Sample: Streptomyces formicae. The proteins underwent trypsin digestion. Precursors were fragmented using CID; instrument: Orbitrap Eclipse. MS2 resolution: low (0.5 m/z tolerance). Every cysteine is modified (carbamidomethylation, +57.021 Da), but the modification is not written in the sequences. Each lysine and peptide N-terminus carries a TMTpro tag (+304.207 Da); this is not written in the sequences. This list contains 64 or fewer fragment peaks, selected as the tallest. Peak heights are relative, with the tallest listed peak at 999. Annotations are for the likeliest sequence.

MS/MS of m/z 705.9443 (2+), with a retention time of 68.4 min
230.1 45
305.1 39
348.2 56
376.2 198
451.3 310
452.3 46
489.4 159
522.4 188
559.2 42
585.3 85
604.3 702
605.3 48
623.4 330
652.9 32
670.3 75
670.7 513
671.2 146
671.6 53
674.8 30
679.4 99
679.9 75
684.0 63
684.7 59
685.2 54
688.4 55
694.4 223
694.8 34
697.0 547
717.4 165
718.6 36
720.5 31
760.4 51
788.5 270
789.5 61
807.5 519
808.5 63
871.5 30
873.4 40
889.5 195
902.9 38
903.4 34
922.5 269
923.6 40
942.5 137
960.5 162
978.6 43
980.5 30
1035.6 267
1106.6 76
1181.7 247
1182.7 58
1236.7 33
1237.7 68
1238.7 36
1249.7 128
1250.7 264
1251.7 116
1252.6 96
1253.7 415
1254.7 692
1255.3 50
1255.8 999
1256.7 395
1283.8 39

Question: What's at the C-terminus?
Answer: Residue: lysine (K).

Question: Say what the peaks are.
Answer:
  451.3 y1
  522.4 y2
  623.4 y3
  694.4 y4
  807.5 y5
  922.5 y6
  1035.6 y7
  376.2 b1
  489.4 b2
  604.3 b3
  717.4 b4
  788.5 b5
  889.5 b6
  960.5 b7
  871.5 b6-H2O
  942.5 b7-H2O
  348.2 a1
  697.0 parent-H2O++
  452.3 y1 iso1
  718.6 b4 iso1
  808.5 y5 iso1
  923.6 y6 iso1

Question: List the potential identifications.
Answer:
1. ALDLATAK: confident

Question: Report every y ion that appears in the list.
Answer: y1, y2, y3, y4, y5, y6 and y7.